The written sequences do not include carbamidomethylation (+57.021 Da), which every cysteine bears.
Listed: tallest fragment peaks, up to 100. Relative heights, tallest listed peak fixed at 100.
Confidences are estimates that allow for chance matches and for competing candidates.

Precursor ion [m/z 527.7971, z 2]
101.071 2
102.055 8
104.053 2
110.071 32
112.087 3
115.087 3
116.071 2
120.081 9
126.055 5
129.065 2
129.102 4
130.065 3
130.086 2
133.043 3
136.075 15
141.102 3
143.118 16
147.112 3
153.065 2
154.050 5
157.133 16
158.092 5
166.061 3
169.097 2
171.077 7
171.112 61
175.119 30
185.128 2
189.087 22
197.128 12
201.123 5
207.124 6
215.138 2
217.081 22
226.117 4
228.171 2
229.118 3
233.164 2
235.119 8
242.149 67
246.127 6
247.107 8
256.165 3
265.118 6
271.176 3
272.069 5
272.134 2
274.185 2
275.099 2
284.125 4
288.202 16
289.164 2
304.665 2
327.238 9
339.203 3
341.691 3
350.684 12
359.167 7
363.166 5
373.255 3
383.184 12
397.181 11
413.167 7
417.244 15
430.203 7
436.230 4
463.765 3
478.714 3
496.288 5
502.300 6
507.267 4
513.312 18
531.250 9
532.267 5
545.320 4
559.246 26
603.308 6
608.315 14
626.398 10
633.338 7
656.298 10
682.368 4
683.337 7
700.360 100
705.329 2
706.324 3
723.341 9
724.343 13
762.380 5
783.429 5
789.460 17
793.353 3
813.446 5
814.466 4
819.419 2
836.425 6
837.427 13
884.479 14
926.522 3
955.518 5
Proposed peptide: VAAIPADELR
Confidence: 99%
Chemical formula: C46H79N13O15
Theoretical neutral mass: 1053.5819 Da
Mass error: -2.1 ppm
Backbone bonds with an ion: 9 of 9
Neutral mass: 1053.580 Da
Assigned peaks: 102.055: E immonium; 112.087: R-NH3 immonium; 141.102: PA-CO internal; 143.118: a2; 157.133: AI-CO internal; 158.092: y1-NH3; 169.097: PA internal; 171.112: b2; 175.119: y1; 185.128: AI internal; 242.149: b3; 256.165: AAI internal; 271.176: y2-NH3; 284.125: PAD internal; 288.202: y2; 350.684: y6²⁺; 413.167: PADE internal; 417.244: y3; 532.267: y4; 603.308: y5; 683.337: y6-NH3; 700.360: y6; 813.446: y7; 884.479: y8; 955.518: y9

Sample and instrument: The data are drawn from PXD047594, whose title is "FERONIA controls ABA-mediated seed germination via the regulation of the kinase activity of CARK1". Sample species: Arabidopsis thaliana. The peptides come from proteins digested with trypsin. Acquired on Q Exactive HF with HCD.